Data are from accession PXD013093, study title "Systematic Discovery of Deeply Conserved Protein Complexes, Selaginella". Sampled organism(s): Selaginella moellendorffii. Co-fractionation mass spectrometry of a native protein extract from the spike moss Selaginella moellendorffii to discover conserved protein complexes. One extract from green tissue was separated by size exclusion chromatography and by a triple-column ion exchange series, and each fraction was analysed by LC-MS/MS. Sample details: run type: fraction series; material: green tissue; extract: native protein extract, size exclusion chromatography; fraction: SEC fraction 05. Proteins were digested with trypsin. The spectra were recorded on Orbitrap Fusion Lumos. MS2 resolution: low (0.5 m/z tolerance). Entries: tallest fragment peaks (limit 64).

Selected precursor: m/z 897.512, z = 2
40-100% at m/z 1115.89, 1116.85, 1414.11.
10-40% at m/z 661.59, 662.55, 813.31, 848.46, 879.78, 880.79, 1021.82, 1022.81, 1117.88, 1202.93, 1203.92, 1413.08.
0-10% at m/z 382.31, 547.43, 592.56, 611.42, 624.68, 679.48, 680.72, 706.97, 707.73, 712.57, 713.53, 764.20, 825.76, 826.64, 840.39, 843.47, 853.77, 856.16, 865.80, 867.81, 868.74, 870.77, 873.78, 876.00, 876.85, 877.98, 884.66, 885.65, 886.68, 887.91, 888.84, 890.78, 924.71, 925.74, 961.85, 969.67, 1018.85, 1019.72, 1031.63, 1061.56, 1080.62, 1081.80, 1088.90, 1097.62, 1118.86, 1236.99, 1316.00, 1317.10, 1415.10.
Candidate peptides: {"VPANPLSPGAPFVISSIK": "99%"}
Modified residues: none; Chemical formula: C84H136N20O23; Calculated mass: 1793.0087 Da; Bonds covered: 10 of 17; Neutral mass: 1793.009 Da; Order not fixed by the main ion series: P2-A3, P11-V13, I14-K18
Marked peaks:
  1115.89 y11
  1116.85 y11 isotope
  1414.11 y14 isotope
  1413.08 y14
  1202.93 y12
  1203.92 y12 isotope
  848.46 y17++
  661.59 b7-H2O
  888.84 prec-H2O++
  679.48 b7
  547.43 y5
  890.78 y8
  1316.00 y13
  382.31 b4
  592.56 b6
  764.20 y15++
  873.78 y8-NH3
  1018.85 y10
  1317.10 y13 isotope
  961.85 y9